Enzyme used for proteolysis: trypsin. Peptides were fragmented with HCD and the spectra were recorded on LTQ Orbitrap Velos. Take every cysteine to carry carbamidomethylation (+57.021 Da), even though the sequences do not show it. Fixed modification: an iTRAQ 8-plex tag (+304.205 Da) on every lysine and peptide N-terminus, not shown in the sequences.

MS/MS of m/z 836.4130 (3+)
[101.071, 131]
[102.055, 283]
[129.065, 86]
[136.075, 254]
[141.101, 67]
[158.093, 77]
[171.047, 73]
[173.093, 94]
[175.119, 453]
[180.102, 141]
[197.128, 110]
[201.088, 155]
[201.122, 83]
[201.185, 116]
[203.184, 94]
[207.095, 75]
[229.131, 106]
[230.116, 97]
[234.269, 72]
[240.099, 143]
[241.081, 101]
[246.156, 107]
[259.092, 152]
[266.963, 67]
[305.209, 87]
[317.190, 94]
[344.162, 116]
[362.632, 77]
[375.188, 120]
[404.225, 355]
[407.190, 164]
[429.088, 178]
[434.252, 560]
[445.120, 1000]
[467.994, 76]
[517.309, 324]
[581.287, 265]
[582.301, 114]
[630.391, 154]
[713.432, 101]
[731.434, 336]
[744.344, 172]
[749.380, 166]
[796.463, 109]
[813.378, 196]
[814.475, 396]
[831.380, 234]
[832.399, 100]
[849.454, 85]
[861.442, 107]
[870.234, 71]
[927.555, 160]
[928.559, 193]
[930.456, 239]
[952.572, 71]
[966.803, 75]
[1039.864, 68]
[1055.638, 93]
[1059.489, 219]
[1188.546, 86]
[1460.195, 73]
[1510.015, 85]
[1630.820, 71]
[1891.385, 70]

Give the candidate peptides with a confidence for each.
EM[Oxidation]YSVEEAEQLM[Oxidation]TLISAAR, probability 0.99

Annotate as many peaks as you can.
Imm-Q (101.071), Imm-E (102.055), Imm-Y (136.075), y(1)-NH3+ (158.093), internal EA-CO (173.093), y(1)+ (175.119), internal EA (201.088), internal IS (201.122), y(2)-NH3+ (229.131), internal SAA (230.116), internal EE-H2O (241.081), y(2)+ (246.156), internal EE (259.092), intact tag (305.209), y(3)+ (317.190), y(4)+ (404.225), b(1)+ (434.252), y(5)+ (517.309), b(2)+ (581.287), y(6)+ (630.391), y(7)-H2O+ (713.432), y(7)+ (731.434), b(3)+ (744.344), b(4)-H2O+ (813.378), y(8)-CH4SO+ (814.475), b(4)+ (831.380), y(8)-NH3+ (861.442), y(9)-CH4SO+ (927.555), b(5)+ (930.456), b(6)+ (1059.489), b(7)+ (1188.546)

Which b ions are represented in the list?
b1, b2, b3, b4, b5, b6 and b7.

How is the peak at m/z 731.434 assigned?
m/z 731.434, ion y(7)+, the last 7 residues (TLISAAR), charge 1+.

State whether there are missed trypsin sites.
None.

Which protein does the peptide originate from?
Protein O-GlcNAcase (Oga, Q8VIJ5, Rattus norvegicus), residues 109 to 127.